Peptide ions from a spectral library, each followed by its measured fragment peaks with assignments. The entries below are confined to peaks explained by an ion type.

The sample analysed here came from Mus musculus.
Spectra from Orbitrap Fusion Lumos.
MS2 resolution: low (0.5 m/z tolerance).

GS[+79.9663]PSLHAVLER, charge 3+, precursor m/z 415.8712
(127.0;306) "b2-H3PO4"
(157.1;167) "y1-H2O"
(175.1;945) "y1"
(281.2;845) "b6-H3PO4(2+)"
(304.2;169) "y2"
(311.1;166) "b4-H3PO4"
(362.7;627) "y6(2+)"
(383.5;200) "prec-H3PO4(3+)"
(516.3;761) "y4"
(517.3;283) "y4 isotope"
(561.3;177) "b6-H3PO4"
(587.4;999) "y5"
(588.4;332) "y5 isotope"
(724.4;269) "y6"
Posterior probability: 0.90
Not ruled out: GSPS[+79.9663]LHAVLER (prob. 0.10)

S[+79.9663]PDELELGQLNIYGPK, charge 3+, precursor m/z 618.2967
(129.1;145) "y1-H2O"
(136.0;999) "imm. Y"
(147.2;156) "y1"
(226.1;75) "y2-H2O"
(227.1;95) "y2-NH3"
(244.1;206) "y2"
(282.2;92) "b3-H3PO4"
(301.2;184) "y3"
(464.2;188) "y4"
(524.2;130) "b5-H3PO4"
(577.3;80) "y5"
(691.4;156) "y6"
(804.4;115) "y7"
Posterior probability: 0.99